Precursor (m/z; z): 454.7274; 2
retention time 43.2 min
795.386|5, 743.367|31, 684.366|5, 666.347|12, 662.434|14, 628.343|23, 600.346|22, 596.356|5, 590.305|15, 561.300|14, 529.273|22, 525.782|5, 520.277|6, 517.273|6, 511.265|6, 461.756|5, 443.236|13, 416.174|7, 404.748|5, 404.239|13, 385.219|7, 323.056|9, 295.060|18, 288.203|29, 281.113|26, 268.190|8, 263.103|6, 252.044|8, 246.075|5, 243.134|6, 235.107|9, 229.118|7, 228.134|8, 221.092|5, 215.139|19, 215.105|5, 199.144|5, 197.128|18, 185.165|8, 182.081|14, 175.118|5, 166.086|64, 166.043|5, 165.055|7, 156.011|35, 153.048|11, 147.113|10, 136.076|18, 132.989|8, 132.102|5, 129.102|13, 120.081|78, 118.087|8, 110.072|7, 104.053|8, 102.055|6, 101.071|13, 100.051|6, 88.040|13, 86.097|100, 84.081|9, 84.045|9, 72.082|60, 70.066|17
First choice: RLDGSVDF
Confidence: probable
Modifications: none; Elemental formula: C39H61N11O14; Taxon: Homo sapiens; Residues the ladder does not order: R1-D3, G4-S5
Peak labels:
* 86.10 = imm(L/I)
* 120.08 = imm(F)
* 166.09 = y_1
* 72.08 = imm(V)
* 743.37 = b_7
* 281.11 = y_2
* 628.34 = b_6
* 600.35 = a_6
* 529.27 = b_5
* 88.04 = imm(D)
* 385.22 = b_3
* 229.12 = int(LD)
* 263.10 = y_2-H2O
* 511.27 = b_5-H2O

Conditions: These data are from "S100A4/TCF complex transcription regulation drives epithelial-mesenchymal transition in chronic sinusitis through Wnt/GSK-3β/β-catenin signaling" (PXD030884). The sample comes from Homo sapiens. Label-free proteomic comparison of nasal mucosal tissue from patients with chronic rhinosinusitis and matched non-CRS control subjects, to find differentially expressed proteins linked to epithelial-mesenchymal transition. Only one CRS patient run is present in this deposit. Tissue proteins digested in solution with trypsin after DTT reduction and iodoacetamide alkylation, C18 cleanup; EASY-nLC 1000 C18 nanoLC, 90 min gradient, Q Exactive Plus Orbitrap, data-dependent top-10 HCD, label-free MaxQuant quantification. Sample details: material: nasal mucosa tissue; clinical group: chronic rhinosinusitis. Enzymatic digestion was performed using trypsin. Acquired with HCD fragmentation.